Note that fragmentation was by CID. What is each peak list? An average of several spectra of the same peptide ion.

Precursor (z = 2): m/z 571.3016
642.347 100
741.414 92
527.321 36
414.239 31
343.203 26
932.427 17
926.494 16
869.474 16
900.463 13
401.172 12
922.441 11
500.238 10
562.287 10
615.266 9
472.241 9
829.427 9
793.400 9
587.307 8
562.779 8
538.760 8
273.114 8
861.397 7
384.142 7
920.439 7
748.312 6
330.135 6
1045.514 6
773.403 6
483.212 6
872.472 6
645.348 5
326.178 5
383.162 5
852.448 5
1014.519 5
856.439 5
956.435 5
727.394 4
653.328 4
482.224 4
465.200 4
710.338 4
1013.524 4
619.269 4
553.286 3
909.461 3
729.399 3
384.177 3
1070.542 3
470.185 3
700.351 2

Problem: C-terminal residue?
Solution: R, that is, arginine.

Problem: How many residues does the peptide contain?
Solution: Peptide length = 12 residues.

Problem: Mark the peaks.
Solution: {"343.203": "y(3)", "414.239": "y(4)", "527.321": "y(5)", "642.347": "y(6)", "741.414": "y(7)", "869.474": "y(8)", "926.494": "y(9)", "1013.524": "y(10)", "1070.542": "y(11)", "273.114": "b(4)", "401.172": "b(5)", "500.238": "b(6)", "615.266": "b(7)", "326.178": "y(3)-NH3", "852.448": "y(8)-NH3", "909.461": "y(9)-NH3", "383.162": "b(5)-H2O", "384.142": "b(5)-NH3", "482.224": "b(6)-H2O", "483.212": "b(6)-NH3", "710.338": "b(8)-H2O", "472.241": "a(6)", "562.287": "prec-H2O++", "562.779": "prec-NH3++", "330.135": "GSGQ internal"}

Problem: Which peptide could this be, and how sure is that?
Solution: AGSGQVDLAPAR, probability 99%

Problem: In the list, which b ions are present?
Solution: b4, b5, b6 and b7.

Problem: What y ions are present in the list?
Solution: y3, y4, y5, y6, y7, y8, y9, y10 and y11.

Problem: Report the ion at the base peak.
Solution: Identity of m/z 642.347: y(6) - the last 6 residues (DLAPAR), charge 1+.